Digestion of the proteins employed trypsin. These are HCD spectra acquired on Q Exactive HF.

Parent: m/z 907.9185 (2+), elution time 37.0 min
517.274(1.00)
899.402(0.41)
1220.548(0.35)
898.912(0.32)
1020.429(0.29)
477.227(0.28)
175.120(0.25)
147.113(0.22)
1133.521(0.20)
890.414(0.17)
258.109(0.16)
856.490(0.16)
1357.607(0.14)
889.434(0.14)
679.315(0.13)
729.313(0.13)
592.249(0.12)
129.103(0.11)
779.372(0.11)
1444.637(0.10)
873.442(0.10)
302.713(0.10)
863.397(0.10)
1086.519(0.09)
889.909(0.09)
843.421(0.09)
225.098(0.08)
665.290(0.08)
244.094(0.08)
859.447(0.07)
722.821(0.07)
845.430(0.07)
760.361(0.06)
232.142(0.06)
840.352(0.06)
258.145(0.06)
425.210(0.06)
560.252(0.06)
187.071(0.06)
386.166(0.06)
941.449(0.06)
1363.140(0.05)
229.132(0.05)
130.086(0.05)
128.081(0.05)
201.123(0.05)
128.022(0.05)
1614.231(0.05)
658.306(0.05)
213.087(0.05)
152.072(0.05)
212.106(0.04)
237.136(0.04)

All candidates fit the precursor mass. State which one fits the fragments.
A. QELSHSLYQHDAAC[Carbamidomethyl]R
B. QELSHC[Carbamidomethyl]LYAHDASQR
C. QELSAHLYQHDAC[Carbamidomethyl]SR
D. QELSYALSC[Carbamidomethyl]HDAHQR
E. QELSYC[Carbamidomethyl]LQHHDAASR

Answer: A
Counting the matched b and y ions gives 14 for A, 8 for B, 7 for C, 7 for D and 7 for E.

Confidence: 0.99
Identified fragments:
y1	175.120
internal DA	187.071
internal LS	201.123
internal SH	225.098
b2	258.109
y4	477.227
y5	592.249
b6-NH3	665.290
y11^2	679.315
y12^2	722.821
y6	729.313
y13^2	779.372
y7-NH3	840.352
p-H2O^2	898.912
p-NH3^2	899.402
b8-NH3	941.449
y8	1020.429
b9	1086.519
y9	1133.521
y10	1220.548
y11	1357.607
y12	1444.637